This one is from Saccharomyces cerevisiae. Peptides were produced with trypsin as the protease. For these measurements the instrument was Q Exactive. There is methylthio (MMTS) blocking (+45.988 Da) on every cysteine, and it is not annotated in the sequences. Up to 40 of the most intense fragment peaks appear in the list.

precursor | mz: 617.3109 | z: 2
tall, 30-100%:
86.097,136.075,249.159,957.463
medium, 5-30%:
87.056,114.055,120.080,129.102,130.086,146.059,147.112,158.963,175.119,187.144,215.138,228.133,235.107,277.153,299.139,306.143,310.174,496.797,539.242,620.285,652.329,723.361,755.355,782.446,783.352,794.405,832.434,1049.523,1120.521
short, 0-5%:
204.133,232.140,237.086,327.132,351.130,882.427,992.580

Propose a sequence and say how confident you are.
1. IYYAALNDYK, probability 0.99

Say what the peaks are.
{"86.097": "L/I immonium", "87.056": "N immonium", "129.102": "y1-H2O", "130.086": "y1-NH3", "136.075": "Y immonium", "147.112": "y1", "228.133": "int LN", "235.107": "int YA", "249.159": "a2", "277.153": "b2", "299.139": "int YY-CO", "306.143": "int YAA", "310.174": "y2", "327.132": "int YY", "539.242": "y4", "652.329": "y5", "723.361": "y6", "794.405": "y7", "957.463": "y8", "1120.521": "y9"}

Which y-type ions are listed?
y1, y2, y4, y5, y6, y7, y8 and y9.